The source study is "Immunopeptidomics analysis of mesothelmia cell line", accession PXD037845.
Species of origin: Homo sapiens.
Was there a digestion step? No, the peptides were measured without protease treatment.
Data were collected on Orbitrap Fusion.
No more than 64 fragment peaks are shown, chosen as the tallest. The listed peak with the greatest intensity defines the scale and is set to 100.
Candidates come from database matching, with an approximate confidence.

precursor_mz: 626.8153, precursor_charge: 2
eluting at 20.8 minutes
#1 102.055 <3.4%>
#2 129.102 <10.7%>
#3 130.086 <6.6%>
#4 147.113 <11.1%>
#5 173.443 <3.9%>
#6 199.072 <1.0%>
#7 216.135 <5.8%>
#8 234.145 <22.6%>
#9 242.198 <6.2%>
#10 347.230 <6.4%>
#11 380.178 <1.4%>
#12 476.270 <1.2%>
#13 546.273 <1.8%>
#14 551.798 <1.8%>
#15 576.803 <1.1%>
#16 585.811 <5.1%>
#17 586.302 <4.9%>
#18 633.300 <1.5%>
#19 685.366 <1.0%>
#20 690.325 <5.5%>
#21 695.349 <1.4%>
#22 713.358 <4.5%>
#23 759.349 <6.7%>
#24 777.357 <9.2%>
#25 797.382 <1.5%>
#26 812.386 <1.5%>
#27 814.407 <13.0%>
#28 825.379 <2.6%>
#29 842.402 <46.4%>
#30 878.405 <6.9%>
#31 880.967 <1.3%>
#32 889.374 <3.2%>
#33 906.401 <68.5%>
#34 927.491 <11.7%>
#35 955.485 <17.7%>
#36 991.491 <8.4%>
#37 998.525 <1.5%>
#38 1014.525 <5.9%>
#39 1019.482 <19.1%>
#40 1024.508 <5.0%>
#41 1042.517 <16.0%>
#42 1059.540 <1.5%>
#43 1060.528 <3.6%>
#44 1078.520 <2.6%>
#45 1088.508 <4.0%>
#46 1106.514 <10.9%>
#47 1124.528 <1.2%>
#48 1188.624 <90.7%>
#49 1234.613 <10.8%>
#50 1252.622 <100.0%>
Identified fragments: 147.113 [y1], 234.145 [y2], 347.230 [y3], 476.270 [y4], 546.273 [b4], 633.300 [b5], 690.325 [b6], 777.357 [b7], 906.401 [b8], 1019.482 [b9], 1106.514 [b10], 129.102 [y1-H2O], 130.086 [y1-NH3], 216.135 [y2-H2O], 1078.520 [y10-H2O], 713.358 [b7-CH4SO], 759.349 [b7-H2O], 380.178 [b7-H2O²⁺], 842.402 [b8-CH4SO], 889.374 [b8-NH3], 955.485 [b9-CH4SO], 1042.517 [b10-CH4SO], 1088.508 [b10-H2O], 242.198 [a2], 878.405 [a8], 991.491 [a9], 1252.622 [precursor], 102.055 [immonium E]
Shortlist:
1. RIM(+15.99)ESGSELSK (very strong)
Modified residues: oxidation on M3
Formula: C50H89N15O20S
Calculated mass: 1251.6129 Da
Share of listed intensity explained: 70%
Source protein: CCR4-NOT transcription complex subunit 9 (CNOT9, Q92600)
Position in protein: 169-179
Species: Homo sapiens
Residues whose order the peaks leave open: R1-E4